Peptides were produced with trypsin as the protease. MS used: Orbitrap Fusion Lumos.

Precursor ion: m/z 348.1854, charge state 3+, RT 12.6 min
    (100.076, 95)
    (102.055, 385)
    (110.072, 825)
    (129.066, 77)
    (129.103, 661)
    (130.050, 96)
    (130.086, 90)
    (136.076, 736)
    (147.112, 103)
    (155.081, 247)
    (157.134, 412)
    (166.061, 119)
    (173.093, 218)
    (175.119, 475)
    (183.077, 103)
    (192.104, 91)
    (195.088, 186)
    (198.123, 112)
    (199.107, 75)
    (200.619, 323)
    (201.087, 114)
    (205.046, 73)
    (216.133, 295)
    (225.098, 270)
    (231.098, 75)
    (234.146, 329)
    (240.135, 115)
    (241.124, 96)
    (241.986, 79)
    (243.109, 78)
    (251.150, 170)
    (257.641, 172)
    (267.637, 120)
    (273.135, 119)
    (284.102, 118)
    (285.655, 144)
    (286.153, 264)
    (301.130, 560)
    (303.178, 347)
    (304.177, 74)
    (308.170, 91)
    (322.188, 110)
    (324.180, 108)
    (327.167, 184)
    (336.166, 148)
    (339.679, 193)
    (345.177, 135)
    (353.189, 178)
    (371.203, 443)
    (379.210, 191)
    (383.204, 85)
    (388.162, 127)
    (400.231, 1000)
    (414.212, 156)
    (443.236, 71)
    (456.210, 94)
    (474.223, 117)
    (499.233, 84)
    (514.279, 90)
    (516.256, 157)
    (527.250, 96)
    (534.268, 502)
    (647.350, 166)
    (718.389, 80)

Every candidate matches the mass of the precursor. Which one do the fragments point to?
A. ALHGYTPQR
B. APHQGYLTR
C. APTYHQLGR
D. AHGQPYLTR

A - ALHGYTPQR. A count of matched b and y ions gives 6 for A, 1 for B, 1 for C and 1 for D.

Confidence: almost certain, 99%
Explained peaks: immonium H (110.072), immonium Y (136.076), a2 (157.134), y1 (175.119), y3-NH3++ (192.104), y3++ (200.619), y6+++ (241.124), y2-NH3 (286.153), y2 (303.178), b3-H2O (304.177), internal LHG (308.170), b3 (322.188), internal TPQ (327.167), b4 (379.210), y3-NH3 (383.204), y3 (400.231)